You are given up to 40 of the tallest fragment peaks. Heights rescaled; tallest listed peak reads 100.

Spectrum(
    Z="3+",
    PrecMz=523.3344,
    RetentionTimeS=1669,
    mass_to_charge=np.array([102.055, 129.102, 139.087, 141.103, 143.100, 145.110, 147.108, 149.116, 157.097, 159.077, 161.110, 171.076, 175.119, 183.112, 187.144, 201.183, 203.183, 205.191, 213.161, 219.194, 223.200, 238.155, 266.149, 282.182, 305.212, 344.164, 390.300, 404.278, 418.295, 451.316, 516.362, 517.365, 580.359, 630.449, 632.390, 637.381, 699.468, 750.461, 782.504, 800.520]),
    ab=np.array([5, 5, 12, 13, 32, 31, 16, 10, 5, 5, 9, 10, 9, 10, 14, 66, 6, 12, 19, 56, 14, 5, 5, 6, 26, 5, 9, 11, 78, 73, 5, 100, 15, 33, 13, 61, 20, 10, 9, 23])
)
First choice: (+304.21)-IVLSTLGEK(+304.21)
Assignment confidence: 0.99
Calculated monoisotopic mass: 1566.9806 Da
Mass error: +0.5 ppm
Matched intensity: 55%
Measured neutral mass: 1566.981 Da
Residues whose order the peaks leave open: S4-T5
Explained peaks: 517.365 b2, 418.295 b1, 451.316 y1, 637.381 y3, 630.449 b3, 305.212 cleaved tag, 800.520 b5-H2O, 699.468 b4-H2O, 213.161 internal-VL, 580.359 y2, 750.461 y4, 390.300 a1, 102.055 imm(E)

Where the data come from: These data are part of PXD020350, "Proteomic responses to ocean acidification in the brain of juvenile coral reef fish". The sample was prepared from Acanthochromis polyacanthus. The sample: material: whole brain; time: juvenile, 5 weeks old; extract: protein, tryptic peptides, SCX fractionated; mixed channels: control and elevated CO2 (short-term, long-term, inter-generational) for sensitive and tolerant parental phenotypes. Protease: trypsin. Instrument of acquisition: Q Exactive HF.